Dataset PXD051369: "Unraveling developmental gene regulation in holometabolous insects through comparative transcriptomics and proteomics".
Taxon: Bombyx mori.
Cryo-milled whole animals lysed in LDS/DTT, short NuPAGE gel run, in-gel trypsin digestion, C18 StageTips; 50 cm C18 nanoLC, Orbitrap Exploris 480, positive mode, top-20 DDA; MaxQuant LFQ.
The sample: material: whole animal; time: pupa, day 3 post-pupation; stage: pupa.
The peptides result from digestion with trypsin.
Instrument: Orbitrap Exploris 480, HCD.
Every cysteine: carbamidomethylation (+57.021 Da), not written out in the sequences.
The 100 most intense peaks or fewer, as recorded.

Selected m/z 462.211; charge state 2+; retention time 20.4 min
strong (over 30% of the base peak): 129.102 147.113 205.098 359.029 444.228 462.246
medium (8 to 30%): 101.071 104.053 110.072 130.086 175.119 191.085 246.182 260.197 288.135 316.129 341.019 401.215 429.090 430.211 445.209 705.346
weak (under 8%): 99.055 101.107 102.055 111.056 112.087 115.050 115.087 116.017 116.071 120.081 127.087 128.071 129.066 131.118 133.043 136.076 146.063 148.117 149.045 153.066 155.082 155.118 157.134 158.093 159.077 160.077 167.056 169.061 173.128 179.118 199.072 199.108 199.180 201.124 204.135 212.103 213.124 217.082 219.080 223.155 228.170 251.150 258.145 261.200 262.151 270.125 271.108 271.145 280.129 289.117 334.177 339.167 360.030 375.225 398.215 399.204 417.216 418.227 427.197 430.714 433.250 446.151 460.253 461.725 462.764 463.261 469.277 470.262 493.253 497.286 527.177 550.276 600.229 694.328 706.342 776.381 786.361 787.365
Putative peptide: M(ox)ASDQDLK [99%]
Mods: oxidation on M1 | Share of listed intensity explained: 23% | Residues whose order the peaks leave open: S3-Q5
Fragment ions: 101.071 [immonium Q] | 101.107 [immonium K] | 104.053 [immonium M] | 129.102 [y1-H2O+] | 130.086 [y1-NH3+] | 147.113 [y1+] | 148.117 [y1+ M+1] | 155.082 [b2-CH4SO+] | 191.085 [a2+] | 219.080 [b2+] | 260.197 [y2+] | 261.200 [y2+ M+1] | 375.225 [y3+] | 430.211 [prec-CH4SO++] | 430.714 [prec-CH4SO++ M+1] | 600.229 [b6-CH4SO+] | 705.346 [y6+] | 776.381 [y7+]